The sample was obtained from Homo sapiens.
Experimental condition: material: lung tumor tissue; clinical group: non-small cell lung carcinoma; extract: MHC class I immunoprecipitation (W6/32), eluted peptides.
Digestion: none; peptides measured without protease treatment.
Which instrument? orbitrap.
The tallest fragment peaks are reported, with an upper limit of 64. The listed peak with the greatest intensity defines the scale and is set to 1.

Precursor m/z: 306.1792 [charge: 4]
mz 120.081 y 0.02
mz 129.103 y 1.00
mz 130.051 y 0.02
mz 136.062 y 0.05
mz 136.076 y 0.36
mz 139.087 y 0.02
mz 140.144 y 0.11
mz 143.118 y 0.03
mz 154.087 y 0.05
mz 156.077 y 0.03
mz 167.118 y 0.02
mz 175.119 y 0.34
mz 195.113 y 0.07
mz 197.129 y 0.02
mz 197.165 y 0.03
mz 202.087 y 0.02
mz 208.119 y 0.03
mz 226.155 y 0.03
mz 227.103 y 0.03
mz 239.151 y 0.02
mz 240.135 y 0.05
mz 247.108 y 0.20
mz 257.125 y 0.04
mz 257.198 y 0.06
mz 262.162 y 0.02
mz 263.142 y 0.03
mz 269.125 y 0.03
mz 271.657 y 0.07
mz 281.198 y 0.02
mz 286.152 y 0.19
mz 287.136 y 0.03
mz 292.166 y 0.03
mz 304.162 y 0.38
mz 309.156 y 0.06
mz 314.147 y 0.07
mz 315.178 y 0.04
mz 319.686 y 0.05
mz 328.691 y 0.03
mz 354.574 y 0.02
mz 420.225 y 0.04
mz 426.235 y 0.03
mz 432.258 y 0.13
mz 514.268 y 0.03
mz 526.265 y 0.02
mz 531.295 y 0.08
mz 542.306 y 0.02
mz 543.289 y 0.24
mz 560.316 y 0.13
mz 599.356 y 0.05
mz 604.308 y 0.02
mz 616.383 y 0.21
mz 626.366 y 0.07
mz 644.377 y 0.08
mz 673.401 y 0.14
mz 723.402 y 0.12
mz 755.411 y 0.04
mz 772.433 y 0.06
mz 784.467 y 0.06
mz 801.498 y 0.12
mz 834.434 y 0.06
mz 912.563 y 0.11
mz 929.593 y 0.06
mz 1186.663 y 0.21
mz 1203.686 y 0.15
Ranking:
  EYKKIQKER - high
Elemental formula: C54H92N16O16 | Explained intensity: 46% | Backbone bonds with an ion: 7 of 8 | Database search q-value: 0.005 | Protein match: E3 ubiquitin-protein ligase RBBP6 (RBBP6, Q7Z6E9) | Protein positions: 671-679 | Protein's organism: Homo sapiens | Neutral mass: 1220.688 Da
Marked peaks:
* 136.076 = imm(Y)
* 175.119 = y1
* 208.119 = y3-NH3^2
* 257.198 = int. KK
* 271.657 = y4-H2O^2
* 286.152 = y2-H2O
* 287.136 = y2-NH3
* 292.166 = int. YK
* 304.162 = y2
* 328.691 = y5-NH3^2
* 432.258 = y3
* 531.295 = b4-H2O
* 542.306 = y4-H2O
* 543.289 = y4-NH3
* 560.316 = y4
* 644.377 = b5-H2O
* 673.401 = y5
* 772.433 = b6-H2O
* 784.467 = y6-NH3
* 801.498 = y6
* 912.563 = y7-NH3
* 929.593 = y7